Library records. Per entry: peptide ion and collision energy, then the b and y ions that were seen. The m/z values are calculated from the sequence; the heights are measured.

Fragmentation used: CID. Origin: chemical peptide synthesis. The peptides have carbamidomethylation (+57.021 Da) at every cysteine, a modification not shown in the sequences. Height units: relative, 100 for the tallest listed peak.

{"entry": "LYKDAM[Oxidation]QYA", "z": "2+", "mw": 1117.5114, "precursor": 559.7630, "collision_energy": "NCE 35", "productMz": [253.118, 277.155, 369.678, 381.177, 405.250, 433.707, 515.239, 520.277, 528.212, 591.314, 599.249, 714.276, 738.349, 842.371, 866.408, 1005.435, 1029.471], "relInt": [11, 14, 6, 8, 11, 7, 100, 6, 15, 8, 1, 14, 20, 45, 32, 3, 3], "label": ["y2", "b2", "b6++", "y3", "b3", "b7++", "b8++", "b4", "y4", "b5", "y5", "y6", "b6", "y7", "b7", "y8", "b8"]}

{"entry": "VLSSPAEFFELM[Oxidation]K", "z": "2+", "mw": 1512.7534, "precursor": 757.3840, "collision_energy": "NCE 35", "productMz": [213.160, 294.148, 300.192, 387.224, 407.232, 484.277, 536.275, 555.314, 564.276, 607.792, 651.308, 683.343, 684.356, 707.850, 830.412, 831.425, 959.454, 978.493, 1030.491, 1107.536, 1127.544, 1214.576, 1220.620, 1301.608, 1367.655], "relInt": [2, 4, 5, 5, 9, 1, 20, 4, 61, 21, 39, 26, 12, 14, 27, 15, 12, 4, 8, 5, 100, 20, 2, 62, 5], "label": ["b2", "y2", "b3", "b4", "y3", "b5", "y4", "b6", "y9++", "y10++", "y11++", "y5", "b7", "y12++", "y6", "b8", "y7", "b9", "y8", "b10", "y9", "y10", "b11", "y11", "b12"]}

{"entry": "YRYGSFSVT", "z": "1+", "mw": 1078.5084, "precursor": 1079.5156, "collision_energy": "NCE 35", "productMz": [320.172, 453.234, 483.235, 540.266, 597.288, 627.289, 760.351, 774.357, 861.389, 916.452, 960.457], "relInt": [7, 1, 4, 4, 1, 7, 10, 12, 40, 7, 100], "label": ["b2", "y4", "b3", "y5", "y6", "b5", "y7", "b6", "b7", "y8", "b8"]}

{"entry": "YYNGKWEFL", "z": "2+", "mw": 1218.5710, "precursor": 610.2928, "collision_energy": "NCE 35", "productMz": [279.170, 327.134, 390.208, 408.213, 441.177, 447.229, 471.211, 498.198, 528.761, 544.745, 594.292, 626.293, 722.387, 779.409, 812.373, 893.452, 941.415, 1056.515, 1088.484], "relInt": [19, 19, 2, 3, 7, 2, 2, 4, 5, 100, 5, 7, 3, 19, 6, 64, 36, 3, 18], "label": ["y2", "b2", "y6++", "y3", "b3", "y7++", "b7++", "b4", "y8++", "b8++", "y4", "b5", "y5", "y6", "b6", "y7", "b7", "y8", "b8"]}

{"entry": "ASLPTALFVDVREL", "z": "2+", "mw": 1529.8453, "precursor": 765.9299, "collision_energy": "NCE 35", "productMz": [261.145, 417.246, 470.261, 516.314, 541.298, 581.827, 630.353, 631.341, 635.861, 654.382, 686.895, 700.383, 730.409, 801.451, 877.478, 900.519, 990.562, 1015.546, 1061.599, 1114.614, 1162.647, 1259.699, 1270.715], "relInt": [1, 16, 2, 16, 5, 1, 100, 38, 9, 9, 19, 28, 26, 5, 40, 6, 26, 8, 6, 5, 3, 18, 9], "label": ["y2", "y3", "b5", "y4", "b6", "y10++", "y11++", "y5", "b12++", "b7", "y12++", "b13++", "y6", "b8", "y7", "b9", "y8", "b10", "y9", "b11", "y10", "y11", "b12"]}

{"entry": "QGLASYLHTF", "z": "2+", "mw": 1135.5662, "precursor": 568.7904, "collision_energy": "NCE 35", "productMz": [166.086, 186.087, 267.134, 299.171, 340.674, 370.208, 384.190, 404.193, 419.708, 457.241, 476.250, 486.251, 504.761, 517.277, 620.304, 680.340, 733.388, 767.372, 838.409, 870.447, 951.493, 971.495, 1008.515], "relInt": [8, 5, 10, 22, 5, 18, 2, 60, 5, 10, 20, 100, 5, 32, 5, 60, 5, 85, 52, 8, 12, 15, 5], "label": ["y1", "b2", "y2", "b3", "y5++", "b4", "y6++", "y3", "y7++", "b5", "y8++", "b9++", "y9++", "y4", "b6", "y5", "b7", "y6", "y7", "b8", "y8", "b9", "y9"]}

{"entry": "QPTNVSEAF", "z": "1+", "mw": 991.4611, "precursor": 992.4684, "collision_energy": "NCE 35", "productMz": [540.278, 627.310, 666.309, 756.352, 767.357, 827.389], "relInt": [23, 8, 8, 54, 15, 100], "label": ["b5", "b6", "y6", "b7", "y7", "b8"]}

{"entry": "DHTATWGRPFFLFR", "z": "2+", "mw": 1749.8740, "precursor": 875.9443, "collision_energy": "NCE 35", "productMz": [715.354, 749.901, 788.888, 818.431, 826.461, 925.427, 1022.480, 1576.770], "relInt": [1, 2, 1, 100, 6, 2, 3, 2], "label": ["b12++", "y12++", "b13++", "y13++", "y6", "b8", "b9", "b13"]}

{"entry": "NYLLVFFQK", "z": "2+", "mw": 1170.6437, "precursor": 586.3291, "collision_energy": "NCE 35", "productMz": [275.171, 278.114, 391.198, 422.240, 447.776, 504.282, 529.308, 569.308, 603.350, 668.377, 750.419, 781.461, 894.545, 897.487, 1025.546], "relInt": [5, 35, 77, 34, 2, 55, 5, 74, 36, 87, 25, 89, 100, 8, 14], "label": ["y2", "b2", "b3", "y3", "y7++", "b4", "y8++", "y4", "b5", "y5", "b6", "y6", "y7", "b7", "b8"]}

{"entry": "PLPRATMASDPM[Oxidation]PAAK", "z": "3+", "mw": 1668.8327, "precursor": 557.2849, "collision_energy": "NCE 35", "productMz": [211.144, 315.668, 318.695, 373.181, 384.215, 386.240, 416.697, 419.734, 452.216, 463.250, 464.298, 517.736, 520.763, 533.275, 535.335, 568.260, 569.290, 630.328, 636.383, 642.807, 681.829, 691.334, 726.852, 730.355, 745.355, 762.371, 767.423, 786.897, 832.387, 838.460, 903.424, 1040.519], "relInt": [6, 9, 2, 2, 2, 4, 2, 4, 2, 5, 2, 1, 23, 7, 12, 1, 2, 31, 3, 4, 4, 2, 2, 100, 12, 5, 4, 3, 7, 4, 2, 3], "label": ["b2", "y6++", "b6++", "y7++", "b7++", "y4", "y8++", "b8++", "y9++", "b9++", "b4", "y10++", "b10++", "y5", "b5", "y11++", "b11++", "y6", "b6", "b12++", "y13++", "b13++", "b14++", "y14++", "y7", "b15++", "b7", "y15++", "y8", "b8", "y9", "b10"]}

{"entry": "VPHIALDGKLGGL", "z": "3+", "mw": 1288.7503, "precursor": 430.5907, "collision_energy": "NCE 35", "productMz": [132.102, 189.123, 197.128, 224.139, 244.166, 246.145, 259.658, 272.676, 316.200, 330.190, 334.187, 359.229, 373.713, 386.732, 402.224, 422.250, 447.271, 466.272, 478.792, 487.324, 518.309, 522.814, 544.345, 547.322, 551.324, 579.835, 595.848, 631.393, 659.372, 746.420, 772.456, 803.441, 843.493], "relInt": [3, 4, 3, 2, 1, 16, 25, 7, 21, 41, 9, 15, 83, 44, 22, 20, 13, 6, 11, 16, 75, 33, 80, 17, 7, 25, 77, 36, 100, 6, 15, 1, 1], "label": ["y1", "y2", "b2", "b4++", "y5++", "y3", "b5++", "y6++", "b6++", "y7++", "b3", "y4", "b7++", "y8++", "b8++", "y9++", "b4", "b9++", "y10++", "y5", "b5", "b10++", "y6", "y11++", "b11++", "b12++", "y12++", "b6", "y7", "b7", "y8", "b8", "y9"]}

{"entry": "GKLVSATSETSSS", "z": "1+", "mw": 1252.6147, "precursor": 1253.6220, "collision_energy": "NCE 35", "productMz": [485.308, 556.345, 657.393, 698.284, 744.425, 769.321, 856.353, 873.468, 955.421, 974.515, 1061.547, 1068.505, 1148.579], "relInt": [5, 12, 19, 3, 14, 4, 10, 60, 5, 72, 67, 6, 100], "label": ["b5", "b6", "b7", "y7", "b8", "y8", "y9", "b9", "y10", "b10", "b11", "y11", "b12"]}

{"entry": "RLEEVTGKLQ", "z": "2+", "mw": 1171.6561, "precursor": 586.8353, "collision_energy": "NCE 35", "productMz": [260.160, 270.192, 323.200, 388.255, 399.235, 445.277, 452.243, 457.259, 513.801, 528.278, 546.325, 627.346, 645.393, 728.394, 774.436, 785.415, 913.510, 1026.594], "relInt": [18, 2, 2, 3, 7, 5, 7, 3, 100, 14, 7, 18, 4, 21, 4, 25, 60, 15], "label": ["y2", "b2", "y6++", "y3", "b3", "y4", "y8++", "b8++", "b9++", "b4", "y5", "b5", "y6", "b6", "y7", "b7", "b8", "b9"]}

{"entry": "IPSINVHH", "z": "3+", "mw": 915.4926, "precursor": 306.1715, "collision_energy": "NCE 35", "productMz": [156.077, 211.144, 353.685, 381.219, 402.212, 506.247], "relInt": [2, 1, 7, 2, 100, 1], "label": ["y1", "b2", "y6++", "b7++", "y7++", "y4"]}